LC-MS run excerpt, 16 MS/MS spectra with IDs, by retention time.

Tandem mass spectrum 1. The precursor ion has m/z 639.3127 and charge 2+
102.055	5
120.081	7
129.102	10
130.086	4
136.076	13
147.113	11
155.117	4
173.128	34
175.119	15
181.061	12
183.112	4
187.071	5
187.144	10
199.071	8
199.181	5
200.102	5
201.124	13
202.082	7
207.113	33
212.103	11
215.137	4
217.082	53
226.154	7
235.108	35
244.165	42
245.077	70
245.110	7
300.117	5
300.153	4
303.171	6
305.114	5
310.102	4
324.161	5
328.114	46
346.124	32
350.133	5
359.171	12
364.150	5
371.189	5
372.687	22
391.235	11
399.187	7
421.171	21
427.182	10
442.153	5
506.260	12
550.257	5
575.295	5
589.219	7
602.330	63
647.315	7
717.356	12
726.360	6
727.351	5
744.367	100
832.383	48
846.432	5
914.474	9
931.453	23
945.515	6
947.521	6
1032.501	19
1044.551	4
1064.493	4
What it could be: {"AYEGIPPPYDR": "99%"}
Precursor mass error: +1.6 ppm; Intensity explained: 29%; Organism: Psylliodes chrysocephalus
Ions assigned:
y1	175.119
y4	550.257
y5	647.315
y5²⁺	324.161
y6	744.367
y6²⁺	372.687
y8	914.474
b2	235.108
b3	364.150
b4	421.171
y6-H2O	726.360
a2	207.113
int EGI	300.153
int YEG	350.133
imm. E	102.055
imm. Y	136.076

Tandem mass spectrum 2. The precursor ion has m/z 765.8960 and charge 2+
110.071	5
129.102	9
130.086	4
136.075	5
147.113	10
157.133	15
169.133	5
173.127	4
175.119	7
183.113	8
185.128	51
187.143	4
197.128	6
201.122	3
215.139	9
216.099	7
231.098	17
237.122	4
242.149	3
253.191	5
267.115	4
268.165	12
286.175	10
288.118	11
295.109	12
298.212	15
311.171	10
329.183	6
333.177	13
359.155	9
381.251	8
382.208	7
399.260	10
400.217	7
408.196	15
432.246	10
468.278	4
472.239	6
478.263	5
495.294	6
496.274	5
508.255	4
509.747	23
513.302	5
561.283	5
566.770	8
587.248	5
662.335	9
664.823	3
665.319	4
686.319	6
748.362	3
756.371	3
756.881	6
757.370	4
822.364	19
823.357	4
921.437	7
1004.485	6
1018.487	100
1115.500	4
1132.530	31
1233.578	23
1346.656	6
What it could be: {"IALTNPVC[+57.0215]TEVGEK": "99%"}
Precursor mass error: +1.0 ppm; Intensity explained: 78%; Organism: Psylliodes chrysocephalus
Ions assigned:
y1	147.113
y3	333.177
y4	432.246
y5	561.283
y6	662.335
y7	822.364
y8	921.437
y9	1018.487
y9²⁺	509.747
y10	1132.530
y10²⁺	566.770
y11	1233.578
y12	1346.656
b2	185.128
b3	298.212
b4	399.260
b5	513.302
y1-H2O	129.102
y1-NH3	130.086
y10-NH3	1115.500
y12-H2O²⁺	664.823
y12-NH3²⁺	665.319
b4-H2O	381.251
b5-H2O	495.294
b5-NH3	496.274
a2	157.133
int PV-CO	169.133
int LT-CO	187.143
int PV	197.128
int LT	215.139
int TN	216.099
int TE	231.098
int ALT-H2O	268.165
int ALT	286.175
int NPV	311.171
int LTN	329.183
int ALTN	400.217
int PVC[+57.0215]TE	587.248
int PVC[+57.0215]TEV	686.319

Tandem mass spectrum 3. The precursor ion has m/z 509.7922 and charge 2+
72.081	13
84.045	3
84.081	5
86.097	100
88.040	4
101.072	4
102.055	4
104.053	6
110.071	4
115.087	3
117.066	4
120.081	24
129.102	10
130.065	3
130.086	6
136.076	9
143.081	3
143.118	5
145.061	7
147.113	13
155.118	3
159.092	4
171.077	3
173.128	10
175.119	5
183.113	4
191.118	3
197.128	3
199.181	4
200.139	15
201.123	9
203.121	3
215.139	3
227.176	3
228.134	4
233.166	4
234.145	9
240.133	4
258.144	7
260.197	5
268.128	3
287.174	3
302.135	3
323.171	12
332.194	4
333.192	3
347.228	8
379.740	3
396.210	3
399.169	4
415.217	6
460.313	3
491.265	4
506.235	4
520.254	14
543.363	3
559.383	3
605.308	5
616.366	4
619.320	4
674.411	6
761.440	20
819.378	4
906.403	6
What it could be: {"SGLSDVILSK": "99%"}
Precursor mass error: -0.8 ppm; Intensity explained: 56%; Organism: Psylliodes chrysocephalus
Ions assigned:
y1	147.113
y2	234.145
y3	347.228
y4	460.313
y5	559.383
y6	674.411
y7	761.440
b2	145.061
b3	258.144
y1-H2O	129.102
y1-NH3	130.086
b3-H2O	240.133
a2	117.066
int LS-CO	173.128
int LS-H2O	183.113
int IL-CO	199.181
int LS	201.123
int IL	227.176
int SDV	302.135
int LSDV	415.217
imm. V	72.081
imm. K-NH3	84.081
imm. L/I	86.097
imm. D	88.040

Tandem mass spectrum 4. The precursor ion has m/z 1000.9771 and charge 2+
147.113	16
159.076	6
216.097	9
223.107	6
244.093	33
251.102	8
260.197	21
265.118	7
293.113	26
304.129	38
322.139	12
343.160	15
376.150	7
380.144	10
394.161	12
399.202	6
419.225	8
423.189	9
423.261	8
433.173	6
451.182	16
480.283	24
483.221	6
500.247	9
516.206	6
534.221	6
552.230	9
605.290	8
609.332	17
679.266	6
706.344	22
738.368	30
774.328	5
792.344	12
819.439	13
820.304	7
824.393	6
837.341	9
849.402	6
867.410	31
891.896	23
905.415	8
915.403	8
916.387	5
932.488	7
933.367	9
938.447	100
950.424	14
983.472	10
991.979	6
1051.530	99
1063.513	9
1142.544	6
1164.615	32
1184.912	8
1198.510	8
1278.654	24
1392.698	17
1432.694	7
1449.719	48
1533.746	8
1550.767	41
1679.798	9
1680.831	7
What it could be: {"ASYETGNNIIAEEEGYLK": "99%"}
Precursor mass error: +1.1 ppm; Intensity explained: 73%; Organism: Psylliodes chrysocephalus
Ions assigned:
y1	147.113
y2	260.197
y3	423.261
y4	480.283
y6	738.368
y7	867.410
y8	938.447
y9	1051.530
y10	1164.615
y11	1278.654
y12	1392.698
y13	1449.719
y14	1550.767
y15	1679.798
b2	159.076
b3	322.139
b4	451.182
b5	552.230
b8	837.341
b9	950.424
b10	1063.513
y7-H2O	849.402
y13-NH3	1432.694
y14-NH3	1533.746
b3-H2O	304.129
b4-H2O	433.173
b5-H2O	534.221
b8-NH3	820.304
a4	423.189
precursor-H2O²⁺	991.979
int SY-CO	223.107
int SY	251.102
int YE-CO	265.118
int YE	293.113
int YET-H2O	376.150
int SYE	380.144
int YET	394.161
int GNNI	399.202

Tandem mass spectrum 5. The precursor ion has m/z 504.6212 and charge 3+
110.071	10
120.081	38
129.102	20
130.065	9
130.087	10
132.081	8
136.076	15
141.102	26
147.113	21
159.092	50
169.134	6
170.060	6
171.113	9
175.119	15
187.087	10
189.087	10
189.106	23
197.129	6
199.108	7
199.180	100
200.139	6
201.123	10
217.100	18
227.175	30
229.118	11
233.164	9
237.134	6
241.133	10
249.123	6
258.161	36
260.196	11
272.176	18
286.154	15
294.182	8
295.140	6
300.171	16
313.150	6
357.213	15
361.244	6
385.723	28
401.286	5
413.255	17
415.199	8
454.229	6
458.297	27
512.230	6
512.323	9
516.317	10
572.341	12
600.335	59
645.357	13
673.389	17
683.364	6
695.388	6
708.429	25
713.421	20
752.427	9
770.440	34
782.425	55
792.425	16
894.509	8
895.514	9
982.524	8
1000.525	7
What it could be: {"LIWVETPTNPTLK": "99%"}
Precursor mass error: +1.5 ppm; Intensity explained: 41%; Organism: Psylliodes chrysocephalus
Ions assigned:
y1	147.113
y2	260.196
y3	361.244
y4	458.297
y5	572.341
y6	673.389
y7	770.440
y7²⁺	385.723
y9	1000.525
b2	227.175
b3	413.255
b4	512.323
y1-H2O	129.102
y1-NH3	130.087
y7-H2O	752.427
y9-H2O	982.524
a2	199.180
int PTN-H2O	295.140
int PTN	313.150
int WVE	415.199
imm. W	159.092

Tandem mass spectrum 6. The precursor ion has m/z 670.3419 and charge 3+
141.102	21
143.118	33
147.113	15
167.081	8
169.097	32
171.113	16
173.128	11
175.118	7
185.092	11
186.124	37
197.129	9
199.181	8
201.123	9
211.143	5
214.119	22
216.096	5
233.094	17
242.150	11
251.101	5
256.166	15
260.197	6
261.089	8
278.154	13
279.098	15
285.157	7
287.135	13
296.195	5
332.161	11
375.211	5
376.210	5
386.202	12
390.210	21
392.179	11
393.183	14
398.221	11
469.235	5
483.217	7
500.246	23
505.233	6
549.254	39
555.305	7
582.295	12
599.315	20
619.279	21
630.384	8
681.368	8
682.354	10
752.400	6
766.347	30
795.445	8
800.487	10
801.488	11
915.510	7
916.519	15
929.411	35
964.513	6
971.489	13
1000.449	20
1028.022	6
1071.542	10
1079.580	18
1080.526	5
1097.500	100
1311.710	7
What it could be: {"NVTNAVITVPAYFNDSQR": "99%"}
Precursor mass error: +1.2 ppm; Intensity explained: 61%; Organism: Psylliodes chrysocephalus
Ions assigned:
y1	175.118
y3	390.210
y4	505.233
y5	619.279
y6	766.347
y7	929.411
y8	1000.449
y9	1097.500
y9²⁺	549.254
b2	214.119
b5	500.246
b6	599.315
b5-NH3	483.217
a2	186.124
int PA-CO	141.102
int AV-CO	143.118
int PA	169.097
int AV	171.113
int VT-CO	173.128
int VP	197.129
int VT	201.123
int TN	216.096
int NAV	285.157
int TNA	287.135
int PAY	332.161
int VTNA	386.202

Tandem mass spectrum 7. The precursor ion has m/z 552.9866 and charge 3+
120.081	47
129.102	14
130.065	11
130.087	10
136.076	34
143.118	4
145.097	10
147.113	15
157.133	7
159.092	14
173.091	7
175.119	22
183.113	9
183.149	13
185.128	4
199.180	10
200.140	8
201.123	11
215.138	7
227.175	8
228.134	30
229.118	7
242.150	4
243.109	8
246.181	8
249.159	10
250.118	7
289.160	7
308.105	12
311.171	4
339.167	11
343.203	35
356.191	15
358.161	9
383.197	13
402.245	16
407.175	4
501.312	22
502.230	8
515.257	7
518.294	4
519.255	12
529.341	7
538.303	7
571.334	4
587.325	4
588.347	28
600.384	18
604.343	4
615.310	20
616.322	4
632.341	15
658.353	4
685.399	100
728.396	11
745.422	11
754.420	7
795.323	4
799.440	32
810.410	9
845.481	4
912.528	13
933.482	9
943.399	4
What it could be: {"INAGLYILNPSVINR": "98%"}
Precursor mass error: +1.3 ppm; Intensity explained: 56%; Organism: Psylliodes chrysocephalus
Ions assigned:
y1	175.119
y2	289.160
y3	402.245
y4	501.312
y5	588.347
y6	685.399
y6²⁺	343.203
y7	799.440
y8	912.528
b2	228.134
b4	356.191
b6	632.341
b7	745.422
b4-NH3	339.167
b6-NH3	615.310
b7-NH3	728.396
a2	200.140
a6	604.343
int IL-CO	199.180
int IL	227.175
int AGL	242.150
int NAG	243.109
imm. Y	136.076

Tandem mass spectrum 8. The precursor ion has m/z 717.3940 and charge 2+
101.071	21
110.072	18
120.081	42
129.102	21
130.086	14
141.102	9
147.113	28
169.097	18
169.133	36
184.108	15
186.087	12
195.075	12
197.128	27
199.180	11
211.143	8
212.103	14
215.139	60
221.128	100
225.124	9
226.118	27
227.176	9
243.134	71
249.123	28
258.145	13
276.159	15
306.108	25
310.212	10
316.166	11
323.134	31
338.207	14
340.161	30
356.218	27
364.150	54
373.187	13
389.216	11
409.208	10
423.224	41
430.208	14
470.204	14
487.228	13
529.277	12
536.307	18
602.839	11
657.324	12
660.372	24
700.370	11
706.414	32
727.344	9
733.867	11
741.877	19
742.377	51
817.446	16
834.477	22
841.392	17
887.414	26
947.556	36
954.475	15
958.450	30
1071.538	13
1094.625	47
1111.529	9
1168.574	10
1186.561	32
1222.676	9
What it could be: {"NPQFLQGLIFEK": "99%"}
Precursor mass error: +1.4 ppm; Intensity explained: 39%; Organism: Psylliodes chrysocephalus
Ions assigned:
y1	147.113
y2	276.159
y3	423.224
y4	536.307
y6	706.414
y7	834.477
y8	947.556
y9	1094.625
y10	1222.676
y11²⁺	660.372
b2	212.103
b3	340.161
b4	487.228
y1-H2O	129.102
y1-NH3	130.086
y2-H2O	258.145
y7-NH3	817.446
y10-H2O²⁺	602.839
b2-NH3	195.075
b3-NH3	323.134
b4-NH3	470.204
a2	184.108
int PQF	373.187
int QFL	389.216
imm. Q	101.071
imm. F	120.081
Likely co-fragmented peptide: TFDLATETFFDK/2 at m/z 717.84, with b2 249.123, b3 364.150, y3 409.208, y5 657.324, y7 887.414, y8 958.450, y9 1071.538, y10 1186.561

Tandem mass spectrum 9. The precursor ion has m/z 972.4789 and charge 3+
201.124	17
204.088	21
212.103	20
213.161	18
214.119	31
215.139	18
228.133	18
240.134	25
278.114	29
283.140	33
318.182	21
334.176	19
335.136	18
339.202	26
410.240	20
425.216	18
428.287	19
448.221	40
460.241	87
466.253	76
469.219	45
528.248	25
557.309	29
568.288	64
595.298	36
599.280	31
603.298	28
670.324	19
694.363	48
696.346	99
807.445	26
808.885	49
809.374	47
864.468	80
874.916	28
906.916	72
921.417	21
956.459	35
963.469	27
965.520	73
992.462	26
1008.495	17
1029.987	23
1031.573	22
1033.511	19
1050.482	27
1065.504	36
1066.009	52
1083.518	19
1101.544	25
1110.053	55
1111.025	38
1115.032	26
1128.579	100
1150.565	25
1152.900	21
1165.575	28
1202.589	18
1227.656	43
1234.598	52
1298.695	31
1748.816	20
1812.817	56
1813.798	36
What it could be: {"IGYNPAAVAFVPISGWHGDNM[+15.9949]LEPSEK": "90%"}
Precursor mass error: +6.5 ppm; Intensity explained: 37%; Organism: Psylliodes chrysocephalus
Ions assigned:
y4	460.241
y16	1812.817
y16²⁺	906.916
y17²⁺	956.459
y18²⁺	1029.987
y19²⁺	1065.504
y20²⁺	1115.032
y21²⁺	1150.565
y23²⁺	1234.598
b3	334.176
b4	448.221
y16-CH4SO	1748.816
y16-CH4SO²⁺	874.916
y19-CH4SO²⁺	1033.511
b5-NH3	528.248
b6-NH3	599.280
b7-NH3	670.324
int PAA	240.134
int NPA	283.140
int VAF	318.182
int GYN	335.136
int PAAV	339.202
int PAAVA	410.240
int PAAVAF	557.309
y19²⁺+i	1066.009

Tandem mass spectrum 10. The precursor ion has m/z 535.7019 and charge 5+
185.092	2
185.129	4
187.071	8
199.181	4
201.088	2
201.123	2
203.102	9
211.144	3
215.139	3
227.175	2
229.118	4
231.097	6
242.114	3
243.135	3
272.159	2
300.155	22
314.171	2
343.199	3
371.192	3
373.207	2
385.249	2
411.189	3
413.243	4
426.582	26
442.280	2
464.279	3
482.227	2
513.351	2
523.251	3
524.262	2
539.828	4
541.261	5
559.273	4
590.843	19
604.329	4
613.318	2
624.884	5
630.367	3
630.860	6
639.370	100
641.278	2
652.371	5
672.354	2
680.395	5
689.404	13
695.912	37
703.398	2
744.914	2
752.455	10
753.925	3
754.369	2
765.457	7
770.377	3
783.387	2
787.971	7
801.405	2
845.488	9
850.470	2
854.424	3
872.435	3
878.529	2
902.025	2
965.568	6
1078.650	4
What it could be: {"GEGTTLIEALDAILPPSRPTEKPLR": "99%"}
Precursor mass error: +1.1 ppm; Intensity explained: 76%; Organism: Psylliodes chrysocephalus
Ions assigned:
y4	513.351
y10²⁺	590.843
y11²⁺	639.370
y11³⁺	426.582
y12²⁺	695.912
y12³⁺	464.279
y13²⁺	752.455
y14²⁺	787.971
y15²⁺	845.488
y16²⁺	902.025
b2	187.071
b6	559.273
b7	672.354
b8	801.405
b9	872.435
y11-H2O²⁺	630.367
y11-NH3²⁺	630.860
b6-H2O	541.261
b8-H2O	783.387
b9-H2O	854.424
int PS	185.092
int AL	185.129
int LI-CO	199.181
int EA	201.088
int LD-CO	201.123
int TT	203.102
int LP	211.144
int TL	215.139
int LI	227.175
int LD	229.118
int IE	243.135
int ALD	300.155
int IEA	314.171
int ALDA	371.192
int GTTL	373.207
int LDAI	413.243
Likely co-fragmented peptide: TEEGILSILETFKK/3 at m/z 536.64, with b2 231.097, y5 652.371, y7 878.529, y8 965.568, y9 1078.650

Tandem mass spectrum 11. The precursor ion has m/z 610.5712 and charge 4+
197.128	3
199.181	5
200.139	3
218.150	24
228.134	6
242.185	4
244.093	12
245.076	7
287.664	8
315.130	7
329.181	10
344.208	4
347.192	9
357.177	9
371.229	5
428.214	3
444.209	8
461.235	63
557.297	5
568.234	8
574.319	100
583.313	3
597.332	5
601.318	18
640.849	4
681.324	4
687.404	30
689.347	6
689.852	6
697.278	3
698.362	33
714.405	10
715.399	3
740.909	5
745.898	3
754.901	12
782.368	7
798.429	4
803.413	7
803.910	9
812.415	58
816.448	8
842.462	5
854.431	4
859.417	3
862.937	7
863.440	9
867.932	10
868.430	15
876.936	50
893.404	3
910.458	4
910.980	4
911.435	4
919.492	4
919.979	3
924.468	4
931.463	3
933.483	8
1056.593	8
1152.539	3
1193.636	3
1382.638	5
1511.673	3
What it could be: {"KLETELQTLHSDLDELLNEAK": "99%"}
Precursor mass error: +0.7 ppm; Intensity explained: 88%; Organism: Psylliodes chrysocephalus
Ions assigned:
y2	218.150
y3	347.192
y4	461.235
y5	574.319
y5²⁺	287.664
y6	687.404
y6²⁺	344.208
y7	816.448
y15²⁺	863.440
y16²⁺	919.979
b2	242.185
b3	371.229
b5	601.318
b6	714.405
b7	842.462
b9	1056.593
b10²⁺	597.332
b11²⁺	640.849
b12²⁺	698.362
b13²⁺	754.901
b14²⁺	812.415
b15²⁺	876.936
b16²⁺	933.483
y2-H2O	200.139
y3-H2O	329.181
y4-NH3	444.209
y5-NH3	557.297
y7-H2O	798.429
y15-H2O²⁺	854.431
y16-H2O²⁺	910.980
b5-H2O	583.313
b12-NH3²⁺	689.852
b13-H2O²⁺	745.898
b14-H2O²⁺	803.413
b15-H2O²⁺	867.932
b15-NH3²⁺	868.430
b16-H2O²⁺	924.468
int LN	228.134
int NE	244.093
int DE	245.076
int NEA	315.130
int LNE	357.177
int LNEA	428.214
b14-H2O²⁺+i	803.910

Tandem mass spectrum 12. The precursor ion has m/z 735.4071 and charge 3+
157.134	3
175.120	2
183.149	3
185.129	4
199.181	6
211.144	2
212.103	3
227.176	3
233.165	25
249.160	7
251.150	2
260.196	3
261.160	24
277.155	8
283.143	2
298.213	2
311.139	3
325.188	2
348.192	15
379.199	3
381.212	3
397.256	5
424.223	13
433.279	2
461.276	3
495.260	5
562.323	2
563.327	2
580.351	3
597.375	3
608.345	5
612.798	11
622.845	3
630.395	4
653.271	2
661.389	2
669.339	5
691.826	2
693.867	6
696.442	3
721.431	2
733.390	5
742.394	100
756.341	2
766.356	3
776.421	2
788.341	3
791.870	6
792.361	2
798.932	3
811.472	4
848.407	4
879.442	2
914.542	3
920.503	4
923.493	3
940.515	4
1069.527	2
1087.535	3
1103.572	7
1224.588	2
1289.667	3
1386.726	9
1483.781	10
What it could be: {"LFYLALPPSVYEDVTVHIK": "99%"}
Precursor mass error: +3.0 ppm; Intensity explained: 76%; Organism: Psylliodes chrysocephalus
Ions assigned:
y2	260.196
y3	397.256
y5	597.375
y6	696.442
y7	811.472
y8	940.515
y9	1103.572
y11	1289.667
y12	1386.726
y12²⁺	693.867
y13	1483.781
y13²⁺	742.394
y14²⁺	798.932
b2	261.160
b3	424.223
b5	608.345
b6	721.431
y5-NH3	580.351
y13-H2O²⁺	733.390
a2	233.165
int LA-CO	157.134
int LP-CO	183.149
int LA	185.129
int LP	211.144
int YL-CO	249.160
int HI	251.150
int YL	277.155
int FY-CO	283.143
int LAL	298.213
int FY	311.139
int YLA	348.192
int PPSV	381.212
int YLAL	461.276
int FYLA	495.260

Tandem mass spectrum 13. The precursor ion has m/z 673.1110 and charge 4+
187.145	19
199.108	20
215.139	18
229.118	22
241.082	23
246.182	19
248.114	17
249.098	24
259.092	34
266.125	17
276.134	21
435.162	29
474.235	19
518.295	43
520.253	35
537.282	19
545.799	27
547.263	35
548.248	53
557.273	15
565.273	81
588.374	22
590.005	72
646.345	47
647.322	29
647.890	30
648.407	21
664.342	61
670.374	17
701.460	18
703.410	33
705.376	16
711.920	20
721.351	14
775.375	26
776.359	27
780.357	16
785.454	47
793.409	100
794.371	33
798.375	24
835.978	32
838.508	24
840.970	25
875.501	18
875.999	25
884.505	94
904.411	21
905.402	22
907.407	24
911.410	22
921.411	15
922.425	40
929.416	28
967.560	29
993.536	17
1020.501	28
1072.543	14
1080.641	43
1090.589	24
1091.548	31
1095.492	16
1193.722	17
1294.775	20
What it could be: {"QHEGIVEEPTFQTILEHIQTLVK": "99%"}
Precursor mass error: +1.0 ppm; Intensity explained: 66%; Organism: Psylliodes chrysocephalus
Ions assigned:
y2	246.182
y5	588.374
y6	701.460
y7	838.508
y8	967.560
y9	1080.641
y10	1193.722
y11	1294.775
y11²⁺	647.890
y12²⁺	711.920
y13²⁺	785.454
y14²⁺	835.978
y15²⁺	884.505
y15³⁺	590.005
b2	266.125
b5	565.273
b6	664.342
b8	922.425
y12-NH3²⁺	703.410
y15-H2O²⁺	875.501
y15-NH3²⁺	875.999
b2-H2O	248.114
b2-NH3	249.098
b4-NH3	435.162
b5-H2O	547.263
b5-NH3	548.248
b6-NH3	647.322
b7-H2O	775.375
b7-NH3	776.359
b8-H2O	904.411
b8-NH3	905.402
a5	537.282
int TI-CO	187.145
int PT	199.108
int TI	215.139
int VE	229.118
int EE-H2O	241.082
int EE	259.092
int FQ	276.134
int PTFQ	474.235

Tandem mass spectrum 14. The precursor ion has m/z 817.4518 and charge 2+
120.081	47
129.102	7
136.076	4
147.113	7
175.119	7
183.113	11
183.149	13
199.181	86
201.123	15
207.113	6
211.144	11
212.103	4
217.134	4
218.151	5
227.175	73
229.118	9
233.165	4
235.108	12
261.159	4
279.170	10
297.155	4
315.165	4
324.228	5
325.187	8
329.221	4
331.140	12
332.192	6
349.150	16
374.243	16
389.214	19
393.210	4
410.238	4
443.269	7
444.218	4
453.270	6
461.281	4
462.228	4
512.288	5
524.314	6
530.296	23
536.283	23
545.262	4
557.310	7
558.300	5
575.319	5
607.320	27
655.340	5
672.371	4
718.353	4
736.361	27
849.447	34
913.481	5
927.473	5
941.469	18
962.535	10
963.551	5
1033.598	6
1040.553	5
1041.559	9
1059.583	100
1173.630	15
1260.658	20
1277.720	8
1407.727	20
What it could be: {"LIFSNPILEAFGNAK": "99%"}
Precursor mass error: +0.9 ppm; Intensity explained: 83%; Organism: Psylliodes chrysocephalus
Ions assigned:
y1	147.113
y2	218.151
y3	332.192
y4	389.214
y5	536.283
y6	607.320
y7	736.361
y8	849.447
y9	962.535
y10	1059.583
y10²⁺	530.296
y11	1173.630
y12	1260.658
y13	1407.727
b2	227.175
b3	374.243
b4	461.281
b5	575.319
b6	672.371
y1-H2O	129.102
y2-NH3	201.123
y3-NH3	315.165
y7-H2O	718.353
b4-H2O	443.269
b5-H2O	557.310
b6-NH3	655.340
a2	199.181
int PI-CO	183.149
int FS-CO	207.113
int PI	211.144
int NP	212.103
int IF-CO	233.165
int FS	235.108
int IF	261.159
int PIL	324.228
int NPI	325.187
int FSN-H2O	331.140
int FSN	349.150
int PILE	453.270
imm. F	120.081

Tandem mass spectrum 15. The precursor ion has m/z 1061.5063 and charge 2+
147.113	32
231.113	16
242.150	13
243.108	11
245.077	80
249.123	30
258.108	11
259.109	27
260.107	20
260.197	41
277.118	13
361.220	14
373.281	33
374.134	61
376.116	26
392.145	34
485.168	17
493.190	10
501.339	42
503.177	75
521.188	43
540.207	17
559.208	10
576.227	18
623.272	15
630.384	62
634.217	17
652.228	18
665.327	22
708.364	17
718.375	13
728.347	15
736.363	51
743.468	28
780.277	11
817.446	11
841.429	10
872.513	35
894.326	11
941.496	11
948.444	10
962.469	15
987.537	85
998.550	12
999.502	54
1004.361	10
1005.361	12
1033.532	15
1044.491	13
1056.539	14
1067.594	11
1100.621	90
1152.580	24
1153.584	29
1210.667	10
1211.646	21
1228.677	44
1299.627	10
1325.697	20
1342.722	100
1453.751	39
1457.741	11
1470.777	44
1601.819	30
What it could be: {"EFDEMQNQLDEIEQLLK": "99%"}
Precursor mass error: +2.1 ppm; Intensity explained: 72%; Organism: Psylliodes chrysocephalus
Ions assigned:
y1	147.113
y2	260.197
y3	373.281
y4	501.339
y5	630.384
y6	743.468
y7	872.513
y8	987.537
y9	1100.621
y10	1228.677
y11	1342.722
y12	1470.777
y13	1601.819
b2	277.118
b3	392.145
b4	521.188
b5	652.228
b7	894.326
y10-H2O	1210.667
y10-NH3	1211.646
y11-NH3	1325.697
y12-NH3	1453.751
b2-H2O	259.109
b3-H2O	374.134
b4-H2O	503.177
b5-H2O	634.217
b8-NH3	1005.361
a2	249.123
a4	493.190
int QL	242.150
int QN	243.108
int DE	245.077
int EQ	258.108
int MQ	260.107
int DEM	376.116

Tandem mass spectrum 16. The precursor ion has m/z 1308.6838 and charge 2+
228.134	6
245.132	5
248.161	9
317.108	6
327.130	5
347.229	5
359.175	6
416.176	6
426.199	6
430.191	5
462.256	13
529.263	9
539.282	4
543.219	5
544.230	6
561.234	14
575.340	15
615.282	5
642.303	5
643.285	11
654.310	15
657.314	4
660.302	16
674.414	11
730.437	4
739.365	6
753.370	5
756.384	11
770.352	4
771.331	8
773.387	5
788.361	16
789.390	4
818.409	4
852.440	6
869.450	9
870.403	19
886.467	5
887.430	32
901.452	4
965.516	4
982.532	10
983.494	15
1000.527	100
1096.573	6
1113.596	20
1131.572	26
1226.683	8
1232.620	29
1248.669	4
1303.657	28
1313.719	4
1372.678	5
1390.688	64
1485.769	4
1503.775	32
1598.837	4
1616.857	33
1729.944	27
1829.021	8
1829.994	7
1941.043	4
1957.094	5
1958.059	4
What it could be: {"MLNSDVQVILLSATMPNDVLDVTK": "99%"}
Precursor mass error: -0.8 ppm; Intensity explained: 65%; Organism: Psylliodes chrysocephalus
Ions assigned:
y2	248.161
y3	347.229
y4	462.256
y5	575.340
y6	674.414
y10	1131.572
y11	1232.620
y12	1303.657
y13	1390.688
y14	1503.775
y16	1729.944
y17	1829.021
b2	245.132
b3	359.175
b5	561.234
b6	660.302
b7	788.361
b8	887.430
b10	1113.596
b11	1226.683
b12	1313.719
y13-H2O	1372.678
b5-H2O	543.219
b7-H2O	770.352
b7-NH3	771.331
b8-NH3	870.403
b9-NH3	983.494
b10-NH3	1096.573
b15-H2O	1598.837
int LN	228.134
int NSD	317.108
int PND	327.130
int NSDV	416.176
int PNDV	426.199
int LNSD	430.191
int PNDVL	539.282
int PNDVLD	654.310

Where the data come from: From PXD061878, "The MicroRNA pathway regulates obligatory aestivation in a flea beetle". Sample from Psylliodes chrysocephalus. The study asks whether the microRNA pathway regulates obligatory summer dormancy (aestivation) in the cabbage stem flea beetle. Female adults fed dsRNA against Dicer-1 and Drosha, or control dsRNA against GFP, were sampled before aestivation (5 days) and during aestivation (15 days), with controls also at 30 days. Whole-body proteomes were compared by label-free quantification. Conditions of this sample: material: whole body, adult females (pool of 4). The digestion used trypsin. Instrument and fragmentation method: Q Exactive, HCD.